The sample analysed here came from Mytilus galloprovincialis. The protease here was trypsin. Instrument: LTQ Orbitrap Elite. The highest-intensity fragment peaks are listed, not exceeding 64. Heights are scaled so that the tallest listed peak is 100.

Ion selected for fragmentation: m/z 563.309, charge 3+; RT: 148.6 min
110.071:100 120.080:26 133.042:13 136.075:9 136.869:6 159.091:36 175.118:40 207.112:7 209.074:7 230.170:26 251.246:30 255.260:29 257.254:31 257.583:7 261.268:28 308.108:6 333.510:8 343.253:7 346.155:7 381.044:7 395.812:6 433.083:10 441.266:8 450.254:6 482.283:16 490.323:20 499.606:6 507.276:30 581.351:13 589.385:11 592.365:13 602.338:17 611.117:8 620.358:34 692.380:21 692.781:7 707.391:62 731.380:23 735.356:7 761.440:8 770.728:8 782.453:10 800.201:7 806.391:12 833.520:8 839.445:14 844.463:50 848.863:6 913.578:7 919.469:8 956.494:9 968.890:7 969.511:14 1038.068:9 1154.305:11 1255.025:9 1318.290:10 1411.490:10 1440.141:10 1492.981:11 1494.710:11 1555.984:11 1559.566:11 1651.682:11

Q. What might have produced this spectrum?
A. (tmt)-YNLSHLEQWLR - very strong

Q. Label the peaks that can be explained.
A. 110.071 imm(H), 707.391 b4, 175.118 y1, 159.091 imm(W), 620.358 b3, 507.276 b2, 230.170 whole tag, 731.380 y5, 602.338 y4, 592.365 a3, 136.075 imm(Y)